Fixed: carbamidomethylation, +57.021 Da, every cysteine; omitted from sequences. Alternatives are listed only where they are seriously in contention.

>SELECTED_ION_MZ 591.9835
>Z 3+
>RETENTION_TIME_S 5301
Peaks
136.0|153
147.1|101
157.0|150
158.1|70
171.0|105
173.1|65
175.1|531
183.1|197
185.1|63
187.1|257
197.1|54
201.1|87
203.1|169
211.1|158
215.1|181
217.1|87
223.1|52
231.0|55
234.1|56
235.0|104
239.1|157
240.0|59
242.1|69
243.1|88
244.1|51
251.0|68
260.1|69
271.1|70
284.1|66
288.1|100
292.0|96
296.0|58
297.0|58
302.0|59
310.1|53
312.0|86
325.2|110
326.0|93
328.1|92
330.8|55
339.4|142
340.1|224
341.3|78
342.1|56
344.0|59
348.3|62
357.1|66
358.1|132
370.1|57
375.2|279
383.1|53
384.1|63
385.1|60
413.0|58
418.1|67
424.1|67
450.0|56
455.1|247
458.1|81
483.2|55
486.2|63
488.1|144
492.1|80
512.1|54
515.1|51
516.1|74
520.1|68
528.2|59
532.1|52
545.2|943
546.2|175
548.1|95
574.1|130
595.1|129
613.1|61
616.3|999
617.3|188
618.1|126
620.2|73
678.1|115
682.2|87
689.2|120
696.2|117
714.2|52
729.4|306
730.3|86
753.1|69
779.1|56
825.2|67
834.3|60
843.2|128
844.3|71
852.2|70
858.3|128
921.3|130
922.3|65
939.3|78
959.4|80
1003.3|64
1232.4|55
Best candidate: TTPLEDGTTEIAGLSIR
ID confidence: very high
Alternative assignments: none
Formula: C75H128N20O29 | Matched intensity: 40% | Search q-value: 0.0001
Matched peaks: 157.0 -> y1-H2O | 175.1 -> y1 | 185.1 -> b2-H2O | 203.1 -> b2 | 271.1 -> y2-NH3 | 288.1 -> y2 | 358.1 -> y3-NH3 | 375.2 -> y3 | 488.1 -> y4 | 545.2 -> y5 | 546.2 -> y5 M+1 | 616.3 -> y6 | 617.3 -> y6 M+1 | 696.2 -> b7-H2O | 714.2 -> b7 | 729.4 -> y7 | 730.3 -> y7 M+1 | 858.3 -> y8 | 959.4 -> y9

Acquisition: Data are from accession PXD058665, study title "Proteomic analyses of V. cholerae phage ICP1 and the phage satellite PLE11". The study's record names Vibrio cholerae O1 biovar El Tor str. N16961 and Vibrio phage ICP1_2006_E. Experimental condition: strain: ICP1_2006_Dha_E deltaCRISPR deltacas2-3; material: purified ICP1 virions; genotype: PLE-negative host; treatment: infection with ICP1_2006_Dha_E deltaCRISPR deltacas2-3 at MOI 2.5. The proteins underwent trypsin digestion. The spectra come from Orbitrap Fusion Lumos, and fragmentation was by HCD. Low-resolution MS/MS; allow 0.5 m/z on fragment masses.